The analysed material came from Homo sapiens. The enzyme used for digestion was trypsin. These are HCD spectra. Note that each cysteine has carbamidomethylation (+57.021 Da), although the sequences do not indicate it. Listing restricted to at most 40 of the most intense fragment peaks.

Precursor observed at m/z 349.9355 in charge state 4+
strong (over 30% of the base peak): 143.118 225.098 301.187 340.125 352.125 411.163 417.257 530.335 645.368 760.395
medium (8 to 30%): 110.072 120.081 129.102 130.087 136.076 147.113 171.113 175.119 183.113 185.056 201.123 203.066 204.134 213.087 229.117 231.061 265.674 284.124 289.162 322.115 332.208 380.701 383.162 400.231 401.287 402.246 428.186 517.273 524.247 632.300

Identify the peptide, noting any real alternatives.
SHDAIIDDLNRK
Conf.: 99%

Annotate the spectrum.
imm. H: 110.072
y1-H2O: 129.102
y1-NH3: 130.087
y1: 147.113
internal ID-CO: 201.123
internal DD-CO: 203.066
b2: 225.098
internal ID: 229.117
internal DD: 231.061
y4++: 265.674
b3-H2O: 322.115
b3: 340.125
y6++: 380.701
y3-NH3: 400.231
b4: 411.163
y3: 417.257
b5: 524.247
y5: 645.368
y6: 760.395

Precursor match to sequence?
m/z (calc) = 349.9349; error = +1.6 ppm.

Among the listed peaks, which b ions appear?
b2, b3, b4 and b5.

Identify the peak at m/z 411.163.
The peak at m/z 411.163 comes from b4, that is, the first 4 residues (SHDA), charge 1+.